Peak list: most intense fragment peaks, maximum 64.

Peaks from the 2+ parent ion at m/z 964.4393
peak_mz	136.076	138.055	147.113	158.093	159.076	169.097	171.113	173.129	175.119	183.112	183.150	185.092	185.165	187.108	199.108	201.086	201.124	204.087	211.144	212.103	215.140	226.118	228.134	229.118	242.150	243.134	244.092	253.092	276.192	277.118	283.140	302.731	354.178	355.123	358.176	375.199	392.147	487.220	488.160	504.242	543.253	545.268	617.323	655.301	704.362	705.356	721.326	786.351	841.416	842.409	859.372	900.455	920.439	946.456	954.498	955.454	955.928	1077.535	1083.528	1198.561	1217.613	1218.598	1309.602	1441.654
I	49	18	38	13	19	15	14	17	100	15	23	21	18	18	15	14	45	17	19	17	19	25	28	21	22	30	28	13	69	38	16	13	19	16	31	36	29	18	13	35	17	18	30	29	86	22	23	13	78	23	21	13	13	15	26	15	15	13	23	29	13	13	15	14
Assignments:
y(1) 175.119
y(6) 704.362
y(7) 841.416
y(3) 375.199
y(4) 504.242
b(3) 358.176
y(5) 617.323
int. FED 392.147
y(11)-NH3++ 655.301
y(10) 1198.561
y(8) 954.498
y(12)++ 721.326
y(9) 1083.528
y(14)++ 859.372
b(4) 487.220
y(11)-NH3 1309.602
parent-NH3++ 955.928
a(2) 183.112
y(12) 1441.654
int. EDQD 488.160
y(1)-NH3 158.093
Peptide candidates: {"(pyro)-QVFEDQDELHSLEAER": 0.99}
Mods: cyclisation to pyroglutamate on the N-terminus | Chemical formula: C82H122N22O32 | Precursor mass error: +2.3 ppm | Bond coverage: 12 of 15 | Observed mass: 1926.864 Da | Order taken from the database: Q1-V2, D5-Q6, A14-E15

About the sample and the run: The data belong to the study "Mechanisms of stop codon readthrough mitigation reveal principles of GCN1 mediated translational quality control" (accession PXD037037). The study's record names Caenorhabditis elegans and Homo sapiens. Peptides were generated by digestion with trypsin. The peptide ions were fragmented by HCD; the mass spectrometer was Q Exactive HF.